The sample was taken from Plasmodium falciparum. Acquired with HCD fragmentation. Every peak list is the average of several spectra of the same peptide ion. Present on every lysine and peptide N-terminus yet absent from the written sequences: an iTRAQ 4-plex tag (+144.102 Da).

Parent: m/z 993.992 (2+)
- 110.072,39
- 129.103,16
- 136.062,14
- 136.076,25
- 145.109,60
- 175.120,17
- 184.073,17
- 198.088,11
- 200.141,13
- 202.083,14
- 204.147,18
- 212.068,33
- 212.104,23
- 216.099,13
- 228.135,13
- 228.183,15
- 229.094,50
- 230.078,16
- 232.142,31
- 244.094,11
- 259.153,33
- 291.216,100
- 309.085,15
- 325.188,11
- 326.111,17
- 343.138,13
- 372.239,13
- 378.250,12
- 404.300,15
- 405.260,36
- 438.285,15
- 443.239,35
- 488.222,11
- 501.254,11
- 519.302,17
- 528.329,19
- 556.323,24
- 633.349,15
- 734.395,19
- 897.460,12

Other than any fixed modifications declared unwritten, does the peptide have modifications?
None to report.

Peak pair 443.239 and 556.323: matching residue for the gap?
Delta = 113.084; match: leucine or isoleucine (L/I) (residue mass 113.084).

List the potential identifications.
SPNIYNEQYTNNNK (prob. 99%)

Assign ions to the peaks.
136.076: imm(Y), 145.109: cleaved tag, 204.147: a1, 232.142: b1, 291.216: y1, 325.188: internal-PNI, 343.138: internal-NNN, 405.260: y2, 443.239: b3, 519.302: y3, 528.329: a4, 556.323: b4, 633.349: y4, 734.395: y5, 897.460: y6